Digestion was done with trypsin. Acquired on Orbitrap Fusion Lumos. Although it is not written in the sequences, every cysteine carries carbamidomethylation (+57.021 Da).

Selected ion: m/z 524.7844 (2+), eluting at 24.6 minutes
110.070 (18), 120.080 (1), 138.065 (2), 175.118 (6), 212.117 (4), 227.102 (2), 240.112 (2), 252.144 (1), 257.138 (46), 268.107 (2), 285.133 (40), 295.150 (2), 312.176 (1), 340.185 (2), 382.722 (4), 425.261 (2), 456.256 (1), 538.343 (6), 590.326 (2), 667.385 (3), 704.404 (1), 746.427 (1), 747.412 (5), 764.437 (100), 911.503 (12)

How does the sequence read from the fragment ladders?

Precursor m/z 524.7844 at 2+ works out to 1047.554 Da neutral mass.

In the y series, reading runs from the C-terminus and begins at water plus a proton (19.018):
y1 175.118: +156.100 = R
y2 312.176: +137.058 = H
y3 425.261: +113.085 = L/I
y4 538.343: +113.082 = L/I
y5 667.385: +129.042 = E
y6 764.437: +97.052 = P
y7 911.503: +147.066 = F
Step from the final y ion to the whole peptide (MH+): 137.06 = H

Assigned peptide HFPEIIHR, theoretical mass 1047.561 Da. The masses do not tell L from I, so that choice is not read from the ladders.

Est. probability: 0.99
Fragment annotation:
764.44,y6+
257.14,a2+
285.13,b2+
110.07,Imm-H
911.50,y7+
175.12,y1+
538.34,y4+
747.41,y6-NH3+
382.72,y6++
667.39,y5+
340.19,PEI internal
590.33,PEIIH internal
295.15,y2-NH3+
227.10,PE internal
425.26,y3+
120.08,Imm-F
312.18,y2+
456.26,y7++
746.43,y6-H2O+